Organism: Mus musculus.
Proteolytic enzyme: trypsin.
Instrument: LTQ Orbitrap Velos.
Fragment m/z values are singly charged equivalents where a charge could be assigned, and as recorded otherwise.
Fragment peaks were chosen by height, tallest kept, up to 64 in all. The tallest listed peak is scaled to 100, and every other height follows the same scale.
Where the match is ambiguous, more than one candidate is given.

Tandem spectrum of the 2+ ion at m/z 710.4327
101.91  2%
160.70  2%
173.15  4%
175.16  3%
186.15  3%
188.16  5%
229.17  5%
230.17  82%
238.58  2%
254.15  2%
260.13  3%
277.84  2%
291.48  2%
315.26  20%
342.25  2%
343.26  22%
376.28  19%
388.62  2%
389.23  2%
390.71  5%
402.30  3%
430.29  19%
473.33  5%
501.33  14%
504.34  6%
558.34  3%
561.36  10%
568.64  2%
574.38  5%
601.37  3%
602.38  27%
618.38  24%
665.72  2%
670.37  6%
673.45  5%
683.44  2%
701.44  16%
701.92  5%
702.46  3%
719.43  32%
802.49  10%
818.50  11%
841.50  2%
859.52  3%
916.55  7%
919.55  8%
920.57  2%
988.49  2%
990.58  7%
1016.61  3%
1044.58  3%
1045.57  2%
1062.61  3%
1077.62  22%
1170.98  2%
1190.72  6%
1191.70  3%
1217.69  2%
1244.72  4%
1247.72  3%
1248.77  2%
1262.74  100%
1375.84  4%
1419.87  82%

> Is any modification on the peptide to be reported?
The answer is yes: a TMT 6/10/11-plex tag on the N-terminus and a TMT 6/10/11-plex tag on K10.

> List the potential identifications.
(+229.16)-LSATVTGGQK(+229.16)
Reliability: 99%
Runners-up: none found

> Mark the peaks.
tag ion = 230.17 | prec+ = 1419.87 | y5+ = 719.43 | b4+ = 602.38 | y4+ = 618.38 | y9+ = 1077.62 | b1+ = 343.26 | a1+ = 315.26 | b2+ = 430.29 | y1+ = 376.28 | b5+ = 701.44 | b3+ = 501.33 | y6+ = 818.50 | y3+ = 561.36 | b6+ = 802.49 | y7+ = 919.55 | y8+ = 990.58 | y2+ = 504.34 | a3+ = 473.33 | a5+ = 673.45 | a4+ = 574.38 | prec-NH3++ = 701.92 | a2+ = 402.30 | b7+ = 859.52 | internal SAT = 260.13 | b5-H2O+ = 683.44 | b7-H2O+ = 841.50